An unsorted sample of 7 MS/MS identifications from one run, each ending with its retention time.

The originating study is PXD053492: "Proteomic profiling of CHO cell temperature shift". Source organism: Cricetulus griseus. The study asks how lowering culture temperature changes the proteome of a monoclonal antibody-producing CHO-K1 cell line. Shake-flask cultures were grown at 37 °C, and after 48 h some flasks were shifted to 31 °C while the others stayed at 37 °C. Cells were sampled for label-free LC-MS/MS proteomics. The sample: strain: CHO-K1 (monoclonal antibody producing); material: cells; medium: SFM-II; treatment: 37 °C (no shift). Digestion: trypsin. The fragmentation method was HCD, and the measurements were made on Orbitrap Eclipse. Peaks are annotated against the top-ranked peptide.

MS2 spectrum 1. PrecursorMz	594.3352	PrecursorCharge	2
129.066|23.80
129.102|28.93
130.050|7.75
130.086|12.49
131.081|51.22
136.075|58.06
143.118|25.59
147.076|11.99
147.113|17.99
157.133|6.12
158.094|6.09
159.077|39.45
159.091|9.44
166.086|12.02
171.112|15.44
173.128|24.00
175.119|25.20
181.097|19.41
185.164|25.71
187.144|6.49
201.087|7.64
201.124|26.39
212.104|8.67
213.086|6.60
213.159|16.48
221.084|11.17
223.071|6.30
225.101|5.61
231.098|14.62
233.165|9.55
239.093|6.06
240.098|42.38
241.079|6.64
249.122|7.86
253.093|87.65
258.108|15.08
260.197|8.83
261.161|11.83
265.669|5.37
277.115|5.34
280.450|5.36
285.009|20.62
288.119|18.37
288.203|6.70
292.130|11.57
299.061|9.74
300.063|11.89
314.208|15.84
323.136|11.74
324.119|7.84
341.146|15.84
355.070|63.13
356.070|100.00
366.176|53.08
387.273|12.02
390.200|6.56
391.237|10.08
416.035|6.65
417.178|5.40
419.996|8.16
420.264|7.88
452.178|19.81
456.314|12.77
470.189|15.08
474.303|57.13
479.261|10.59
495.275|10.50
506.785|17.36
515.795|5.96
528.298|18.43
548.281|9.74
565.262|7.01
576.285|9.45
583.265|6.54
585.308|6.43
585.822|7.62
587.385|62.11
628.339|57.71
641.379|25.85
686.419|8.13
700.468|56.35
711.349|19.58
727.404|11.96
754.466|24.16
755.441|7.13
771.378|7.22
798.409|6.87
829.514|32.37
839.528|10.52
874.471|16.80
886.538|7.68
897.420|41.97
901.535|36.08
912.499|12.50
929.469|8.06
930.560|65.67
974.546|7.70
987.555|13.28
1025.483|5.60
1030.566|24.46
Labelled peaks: 175.119 is y1; 288.203 is y2; 387.273 is y3; 474.303 is y4; 587.385 is y5; 700.468 is y6; 829.514 is y7; 930.560 is y8; 258.108 is b2; 158.094 is y1-NH3; 240.098 is b2-H2O; 241.079 is b2-NH3; 341.146 is b3-H2O; 470.189 is b4-H2O; 583.265 is b5-H2O; 585.822 is parent-NH3++; 314.208 is internal-LLS
Shortlist:
  EQTELLSVLR (99%)
Eluted at 86.2 min

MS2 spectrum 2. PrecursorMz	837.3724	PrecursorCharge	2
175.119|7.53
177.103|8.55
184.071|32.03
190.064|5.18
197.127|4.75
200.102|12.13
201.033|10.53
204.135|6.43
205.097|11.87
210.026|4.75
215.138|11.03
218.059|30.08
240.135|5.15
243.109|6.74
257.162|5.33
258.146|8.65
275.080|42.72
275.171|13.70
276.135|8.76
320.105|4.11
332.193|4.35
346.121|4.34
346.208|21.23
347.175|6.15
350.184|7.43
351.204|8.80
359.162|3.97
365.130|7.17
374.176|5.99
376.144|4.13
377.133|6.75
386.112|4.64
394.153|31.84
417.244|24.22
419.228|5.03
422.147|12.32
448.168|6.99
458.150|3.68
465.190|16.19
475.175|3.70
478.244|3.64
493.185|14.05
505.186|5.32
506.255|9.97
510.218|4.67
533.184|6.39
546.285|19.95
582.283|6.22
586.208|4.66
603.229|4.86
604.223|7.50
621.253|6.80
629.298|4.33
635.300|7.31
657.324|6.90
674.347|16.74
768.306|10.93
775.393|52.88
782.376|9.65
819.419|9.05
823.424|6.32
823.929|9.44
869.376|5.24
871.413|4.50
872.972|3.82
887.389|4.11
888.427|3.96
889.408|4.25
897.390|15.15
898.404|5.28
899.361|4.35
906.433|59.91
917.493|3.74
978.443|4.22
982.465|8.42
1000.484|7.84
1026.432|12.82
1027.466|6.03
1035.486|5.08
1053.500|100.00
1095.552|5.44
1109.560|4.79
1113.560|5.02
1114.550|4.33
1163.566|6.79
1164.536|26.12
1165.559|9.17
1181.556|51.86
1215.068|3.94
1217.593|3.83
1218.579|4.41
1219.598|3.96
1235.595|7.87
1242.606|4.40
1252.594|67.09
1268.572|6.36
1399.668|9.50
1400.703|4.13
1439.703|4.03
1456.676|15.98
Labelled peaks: 275.171 is y2; 346.208 is y3; 417.244 is y4; 546.285 is y5; 674.347 is y6; 775.393 is y7; 906.433 is y8; 1053.500 is y9; 1181.556 is y10; 1252.594 is y11; 1399.668 is y12; 1456.676 is y13; 218.059 is b2; 275.080 is b3; 422.147 is b4; 493.185 is b5; 621.253 is b6; 768.306 is b7; 899.361 is b8; 257.162 is y2-H2O; 258.146 is y2-NH3; 657.324 is y6-NH3; 888.427 is y8-H2O; 889.408 is y8-NH3; 1035.486 is y9-H2O; 1164.536 is y10-NH3; 582.283 is y10-H2O++; 475.175 is b5-H2O; 603.229 is b6-H2O; 604.223 is b6-NH3; 190.064 is a2; 394.153 is a4; 465.190 is a5; 177.103 is internal-GF-CO; 200.102 is internal-AQ; 205.097 is internal-GF; 276.135 is internal-QF
Shortlist:
  GC[Carbamidomethyl]GFAQFMTQEAAQK (99%)
Another precursor seems to contribute: EIETYHNLLEGGQEDFESSGAGK [z=3] - 204.135 is y2; 332.193 is y4; 506.255 is y6; 635.300 is y7; 887.389 is b7; 897.390 is y9; 1026.432 is y10; 1113.560 is b9
Eluted at 80.9 min

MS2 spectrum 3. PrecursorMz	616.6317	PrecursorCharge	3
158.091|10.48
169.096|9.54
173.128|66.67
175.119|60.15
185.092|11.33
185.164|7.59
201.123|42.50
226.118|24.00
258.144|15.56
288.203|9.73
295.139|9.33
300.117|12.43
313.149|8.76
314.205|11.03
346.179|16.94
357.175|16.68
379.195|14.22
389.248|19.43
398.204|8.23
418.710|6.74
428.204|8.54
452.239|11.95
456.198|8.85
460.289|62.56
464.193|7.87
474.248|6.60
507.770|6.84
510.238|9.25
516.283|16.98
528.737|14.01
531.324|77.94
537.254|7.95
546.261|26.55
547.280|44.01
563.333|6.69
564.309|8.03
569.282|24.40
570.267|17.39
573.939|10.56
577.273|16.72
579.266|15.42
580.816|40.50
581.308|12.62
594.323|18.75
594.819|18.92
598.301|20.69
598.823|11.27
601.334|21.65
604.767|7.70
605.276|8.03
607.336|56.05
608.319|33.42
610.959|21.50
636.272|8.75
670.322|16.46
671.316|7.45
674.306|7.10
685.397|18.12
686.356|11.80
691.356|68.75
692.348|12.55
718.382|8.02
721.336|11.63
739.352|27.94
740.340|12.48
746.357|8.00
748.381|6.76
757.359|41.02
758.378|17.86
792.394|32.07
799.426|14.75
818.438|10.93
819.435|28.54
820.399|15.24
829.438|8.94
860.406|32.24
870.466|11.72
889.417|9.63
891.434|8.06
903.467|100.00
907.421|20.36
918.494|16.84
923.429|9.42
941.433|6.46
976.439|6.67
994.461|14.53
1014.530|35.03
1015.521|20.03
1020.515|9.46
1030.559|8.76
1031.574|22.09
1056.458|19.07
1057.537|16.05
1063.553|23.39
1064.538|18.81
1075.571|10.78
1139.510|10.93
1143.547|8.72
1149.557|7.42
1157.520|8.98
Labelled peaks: 175.119 is y1; 288.203 is y2; 389.248 is y3; 460.289 is y4; 531.324 is y5; 691.356 is y6; 346.179 is y6++; 792.394 is y7; 907.421 is y8; 994.461 is y9; 546.261 is y10++; 456.198 is b4; 569.282 is b5; 670.322 is b6; 757.359 is b7; 941.433 is b9; 1056.458 is b10; 528.737 is b10++; 1157.520 is b11; 579.266 is b11++; 158.091 is y1-NH3; 889.417 is y8-H2O; 976.439 is y9-H2O; 537.254 is y10-H2O++; 739.352 is b7-H2O; 740.340 is b7-NH3; 418.710 is b8-H2O++; 923.429 is b9-H2O; 1139.510 is b11-H2O; 570.267 is b11-H2O++; 428.204 is a4; 610.959 is parent-NH3+++; 300.117 is internal-PSD
Shortlist:
  FGNHLTSPSDTC[Carbamidomethyl]AATLR (90%)
Eluted at 53.6 min

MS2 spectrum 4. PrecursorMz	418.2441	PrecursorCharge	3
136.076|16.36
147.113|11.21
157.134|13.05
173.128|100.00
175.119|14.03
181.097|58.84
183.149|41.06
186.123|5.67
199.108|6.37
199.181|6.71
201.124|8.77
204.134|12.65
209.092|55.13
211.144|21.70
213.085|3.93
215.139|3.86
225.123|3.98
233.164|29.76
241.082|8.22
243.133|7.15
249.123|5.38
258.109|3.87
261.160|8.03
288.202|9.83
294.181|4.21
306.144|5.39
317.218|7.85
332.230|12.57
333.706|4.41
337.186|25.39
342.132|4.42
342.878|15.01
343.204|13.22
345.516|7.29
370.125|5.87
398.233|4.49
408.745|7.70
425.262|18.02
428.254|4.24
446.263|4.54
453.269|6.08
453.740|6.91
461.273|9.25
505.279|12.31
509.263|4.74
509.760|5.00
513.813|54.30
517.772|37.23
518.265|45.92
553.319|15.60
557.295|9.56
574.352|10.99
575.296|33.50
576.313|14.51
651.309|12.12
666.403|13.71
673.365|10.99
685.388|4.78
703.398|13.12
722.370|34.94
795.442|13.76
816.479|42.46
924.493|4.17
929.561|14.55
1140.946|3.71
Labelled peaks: 147.113 is y1; 332.230 is y3; 461.273 is y4; 574.352 is y5; 703.398 is y6; 816.479 is y7; 408.745 is y7++; 929.561 is y8; 513.813 is y9++; 342.878 is y9+++; 685.388 is y6-H2O; 343.204 is y6-H2O++; 209.092 is b2-H2O; 306.144 is b3-H2O; 199.108 is a2; 428.254 is internal-LEGK; 453.269 is internal-PLLE
Shortlist:
  EPPLLELEGKK (95%)
Another precursor seems to contribute: SIQEELQHLR [z=3] - 175.119 is y1; 201.124 is b2; 288.202 is y2; 425.262 is y3; 553.319 is y4; 666.403 is y5; 795.442 is y6; 924.493 is y7
Eluted at 62.4 min

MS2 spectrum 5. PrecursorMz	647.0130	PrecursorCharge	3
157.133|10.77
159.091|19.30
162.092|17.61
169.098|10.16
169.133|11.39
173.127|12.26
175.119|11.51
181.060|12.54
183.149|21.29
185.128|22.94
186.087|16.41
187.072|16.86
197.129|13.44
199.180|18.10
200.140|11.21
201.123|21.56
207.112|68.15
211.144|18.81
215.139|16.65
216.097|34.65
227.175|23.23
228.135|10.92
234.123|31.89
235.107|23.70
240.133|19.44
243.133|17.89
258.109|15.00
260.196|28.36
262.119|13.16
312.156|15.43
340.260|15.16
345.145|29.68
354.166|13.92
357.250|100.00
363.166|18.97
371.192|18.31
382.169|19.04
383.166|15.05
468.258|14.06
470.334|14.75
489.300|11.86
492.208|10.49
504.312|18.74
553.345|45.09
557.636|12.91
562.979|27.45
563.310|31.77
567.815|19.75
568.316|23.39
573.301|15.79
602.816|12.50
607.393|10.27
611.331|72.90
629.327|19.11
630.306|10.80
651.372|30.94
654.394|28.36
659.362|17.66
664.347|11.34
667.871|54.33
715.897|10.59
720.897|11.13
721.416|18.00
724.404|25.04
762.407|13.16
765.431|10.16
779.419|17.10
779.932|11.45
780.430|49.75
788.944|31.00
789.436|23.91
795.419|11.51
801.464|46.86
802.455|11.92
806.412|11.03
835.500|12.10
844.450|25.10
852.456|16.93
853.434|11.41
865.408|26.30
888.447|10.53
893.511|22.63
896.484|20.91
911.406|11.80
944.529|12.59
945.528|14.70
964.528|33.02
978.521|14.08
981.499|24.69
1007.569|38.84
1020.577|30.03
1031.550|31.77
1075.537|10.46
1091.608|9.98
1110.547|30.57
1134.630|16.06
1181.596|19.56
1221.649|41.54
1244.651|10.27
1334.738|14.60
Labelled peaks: 260.196 is y2; 357.250 is y3; 470.334 is y4; 607.393 is y5; 1020.577 is y9; 1134.630 is y10; 567.815 is y10++; 1221.649 is y11; 611.331 is y11++; 1334.738 is y12; 667.871 is y12++; 724.404 is y13++; 788.944 is y14++; 896.484 is y16++; 235.107 is b2; 363.166 is b3; 492.208 is b4; 602.816 is y11-NH3++; 659.362 is y12-NH3++; 715.897 is y13-NH3++; 779.932 is y14-H2O++; 780.430 is y14-NH3++; 844.450 is y15-NH3++; 888.447 is b16-NH3++; 207.112 is a2; 371.192 is internal-QEL; 568.316 is y10++ M+1
Shortlist:
  FSQELLSNGELNHLPLK (99%)
Another precursor seems to contribute: IAEESNFPFIK [z=2] - 185.128 is b2; 765.431 is y6; 852.456 is y7; 981.499 is y8; 1110.547 is y9
Eluted at 87.4 min

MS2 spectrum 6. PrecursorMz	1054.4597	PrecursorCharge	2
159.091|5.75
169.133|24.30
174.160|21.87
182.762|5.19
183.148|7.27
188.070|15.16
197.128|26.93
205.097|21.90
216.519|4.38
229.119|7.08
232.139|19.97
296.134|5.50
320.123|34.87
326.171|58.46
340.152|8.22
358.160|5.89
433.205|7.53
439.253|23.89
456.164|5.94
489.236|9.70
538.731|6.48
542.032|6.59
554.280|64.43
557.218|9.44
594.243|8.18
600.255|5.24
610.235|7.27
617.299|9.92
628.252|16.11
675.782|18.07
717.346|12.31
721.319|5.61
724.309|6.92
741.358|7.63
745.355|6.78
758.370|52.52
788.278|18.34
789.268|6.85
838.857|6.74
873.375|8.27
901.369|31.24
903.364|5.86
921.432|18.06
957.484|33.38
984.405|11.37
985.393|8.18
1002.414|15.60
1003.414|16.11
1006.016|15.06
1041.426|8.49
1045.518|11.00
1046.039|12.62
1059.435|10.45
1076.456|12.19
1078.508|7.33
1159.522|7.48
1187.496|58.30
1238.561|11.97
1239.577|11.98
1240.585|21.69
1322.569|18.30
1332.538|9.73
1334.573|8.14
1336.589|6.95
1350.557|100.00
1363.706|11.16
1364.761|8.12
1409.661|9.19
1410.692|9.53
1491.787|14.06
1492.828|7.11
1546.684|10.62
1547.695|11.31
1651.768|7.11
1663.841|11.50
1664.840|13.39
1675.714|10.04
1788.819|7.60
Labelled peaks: 205.097 is y1; 320.123 is y2; 433.205 is y3; 758.370 is y6; 921.432 is y7; 296.134 is b3; 456.164 is b4; 557.218 is b5; 628.252 is b6; 788.278 is b7; 901.369 is b8; 1002.414 is b9; 1059.435 is b10; 1187.496 is b11; 594.243 is b11++; 1350.557 is b12; 675.782 is b12++; 724.309 is b13++; 1546.684 is b14; 1675.714 is b15; 1788.819 is b16; 610.235 is b6-H2O; 984.405 is b9-H2O; 1041.426 is b10-H2O; 1332.538 is b12-H2O; 600.255 is a6; 873.375 is a8; 1322.569 is a12; 169.133 is internal-PV-CO; 197.128 is internal-PV; 229.119 is internal-VE; 326.171 is internal-PVE; 340.152 is internal-ELD-H2O; 358.160 is internal-ELD; 439.253 is internal-PVEL; 489.236 is internal-YPVE; 554.280 is internal-PVELD; 159.091 is imm W; 1003.414 is b9 M+1; 1547.695 is b14 M+1
Shortlist:
  TGHC[Carbamidomethyl]TAC[Carbamidomethyl]LTGQYPVELDW (99%)
Eluted at 102.4 min

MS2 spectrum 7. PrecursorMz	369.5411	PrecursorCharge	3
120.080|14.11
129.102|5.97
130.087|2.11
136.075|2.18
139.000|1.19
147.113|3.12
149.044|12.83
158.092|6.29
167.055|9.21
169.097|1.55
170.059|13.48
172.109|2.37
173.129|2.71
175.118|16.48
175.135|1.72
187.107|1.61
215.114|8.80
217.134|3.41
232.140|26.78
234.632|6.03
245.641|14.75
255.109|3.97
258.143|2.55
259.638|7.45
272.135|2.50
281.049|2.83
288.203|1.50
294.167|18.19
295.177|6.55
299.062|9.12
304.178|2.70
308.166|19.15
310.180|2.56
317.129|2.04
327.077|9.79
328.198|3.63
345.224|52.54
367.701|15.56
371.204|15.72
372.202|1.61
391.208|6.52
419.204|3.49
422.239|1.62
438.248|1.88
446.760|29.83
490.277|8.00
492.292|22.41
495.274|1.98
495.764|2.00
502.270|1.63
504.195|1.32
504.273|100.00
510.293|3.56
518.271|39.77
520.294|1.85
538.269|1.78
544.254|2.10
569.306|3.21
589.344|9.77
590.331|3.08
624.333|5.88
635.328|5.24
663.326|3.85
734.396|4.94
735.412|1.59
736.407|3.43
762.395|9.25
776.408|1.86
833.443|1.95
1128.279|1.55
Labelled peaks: 175.118 is y1; 232.140 is y2; 345.224 is y3; 492.292 is y4; 589.344 is y5; 295.177 is y5++; 736.407 is y6; 446.760 is y7++; 504.273 is y8++; 371.204 is b3; 518.271 is b4; 259.638 is b4++; 308.166 is b5++; 762.395 is b6; 158.092 is y1-NH3; 215.114 is y2-NH3; 328.198 is y3-NH3; 495.764 is y8-NH3++; 187.107 is a2; 490.277 is a4; 734.396 is a6; 272.135 is internal-DR; 304.178 is internal-RF; 419.204 is internal-DRF; 120.080 is imm F
Shortlist:
  VDRFPFLGR (99%)
Eluted at 73.0 min